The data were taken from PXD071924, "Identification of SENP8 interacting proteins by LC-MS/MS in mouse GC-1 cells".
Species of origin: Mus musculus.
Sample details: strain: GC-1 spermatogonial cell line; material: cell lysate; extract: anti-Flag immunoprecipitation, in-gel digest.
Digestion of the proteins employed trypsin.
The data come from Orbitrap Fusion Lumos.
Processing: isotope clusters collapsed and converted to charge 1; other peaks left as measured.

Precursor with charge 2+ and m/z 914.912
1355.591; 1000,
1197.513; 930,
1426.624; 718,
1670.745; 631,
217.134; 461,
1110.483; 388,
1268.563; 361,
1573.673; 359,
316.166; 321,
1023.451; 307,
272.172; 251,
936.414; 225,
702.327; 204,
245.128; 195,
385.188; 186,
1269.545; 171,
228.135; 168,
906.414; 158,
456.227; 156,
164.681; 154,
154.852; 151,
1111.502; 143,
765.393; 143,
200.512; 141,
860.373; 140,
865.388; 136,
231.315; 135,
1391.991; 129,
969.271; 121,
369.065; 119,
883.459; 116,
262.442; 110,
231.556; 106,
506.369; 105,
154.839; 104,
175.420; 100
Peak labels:
a3: 228.135
y2-NH3: 245.128
int. APF: 316.166
b4-H2O: 385.188
b5-H2O: 456.227
y6: 702.327
y7: 865.388
prec-NH3(2+): 906.414
y8: 936.414
y9: 1023.451
y10: 1110.483
y11: 1197.513
y12: 1268.563
y13: 1355.591
y14: 1426.624
y15: 1573.673
y16: 1670.745
Candidate sequences:
1. SAPFASASSSAYYGGYSR: 99%
PTMs: none | Monoisotopic mass: 1827.8064 Da | Backbone bonds with an ion: 11 of 17 | Protein match: NF-kappa-B-activating protein (Nkap, Q9D0F4) | Neutral mass: 1827.809 Da | Order not fixed by the main ion series: S1-A2, Y13-R18